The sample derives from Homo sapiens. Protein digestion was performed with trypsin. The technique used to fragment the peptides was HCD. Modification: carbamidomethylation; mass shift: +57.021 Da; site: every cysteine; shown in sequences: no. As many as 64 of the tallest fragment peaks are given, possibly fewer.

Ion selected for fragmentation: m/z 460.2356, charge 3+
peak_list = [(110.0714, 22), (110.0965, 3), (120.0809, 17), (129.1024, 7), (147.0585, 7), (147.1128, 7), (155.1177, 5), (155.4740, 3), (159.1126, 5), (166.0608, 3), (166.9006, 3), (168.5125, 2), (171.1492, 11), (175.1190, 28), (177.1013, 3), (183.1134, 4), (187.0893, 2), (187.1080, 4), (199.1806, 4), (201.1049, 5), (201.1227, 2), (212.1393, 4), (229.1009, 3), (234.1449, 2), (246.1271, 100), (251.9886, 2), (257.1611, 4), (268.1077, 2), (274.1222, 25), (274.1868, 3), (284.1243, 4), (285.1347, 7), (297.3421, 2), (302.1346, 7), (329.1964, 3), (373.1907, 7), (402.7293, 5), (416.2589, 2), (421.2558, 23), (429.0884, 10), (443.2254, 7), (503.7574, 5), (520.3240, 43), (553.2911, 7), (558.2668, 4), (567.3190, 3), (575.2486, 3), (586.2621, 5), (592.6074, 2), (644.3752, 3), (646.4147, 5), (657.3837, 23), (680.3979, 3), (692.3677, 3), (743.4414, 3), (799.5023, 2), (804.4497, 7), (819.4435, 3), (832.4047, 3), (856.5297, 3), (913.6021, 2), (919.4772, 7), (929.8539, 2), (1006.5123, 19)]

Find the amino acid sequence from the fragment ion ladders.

The uncharged mass of the precursor at m/z 460.2356 (3+) is 1377.685 Da.

Series: y; read from: C-terminus; start: water plus a proton (19.018):
y1 175.1190: +156.1012 = R
y2 274.1868: +99.0678 = V
y3 421.2558: +147.0690 = F
y4 520.3240: +99.0682 = V
y5 657.3837: +137.0597 = H
y6 804.4497: +147.0660 = F
y7 919.4772: +115.0275 = D
y8 1006.5123: +87.0351 = S
Taking the last y ion from MH+ leaves 372.18 = a gap that this step does not resolve

Starting from a proton (1.007), the b series reads from the N-terminus:
b2 274.1222: +273.1149 = a mass that would fit C(+57.02) + L/I, or S + W
b3 373.1907: +99.0685 = V
b5 575.2486: +202.0579 = a mass that would fit A + M, or D + S

Reading, N- to C-terminus: [273.1149 Da]VSDFHVFVR (unresolved stretches are given as masses).

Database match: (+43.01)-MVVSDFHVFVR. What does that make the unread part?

273.1149 = (+43.01)-MV (calculated 273.115)
Peptide mass: 1377.686 Da (calculated).

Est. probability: 99%
Labelled peaks:
175.1190 y1
274.1868 y2
421.2558 y3
520.3240 y4
657.3837 y5
329.1964 y5²⁺
804.4497 y6
402.7293 y6²⁺
919.4772 y7
1006.5123 y8
503.7574 y8²⁺
553.2911 y9²⁺
274.1222 b2
373.1907 b3
575.2486 b5
257.1611 y2-NH3
147.0585 a1
246.1271 a2
159.1126 internal VS-CO
187.1080 internal VS
284.1243 internal VSD-H2O
285.1347 internal FH
302.1346 internal VSD
110.0714 immonium H
120.0809 immonium F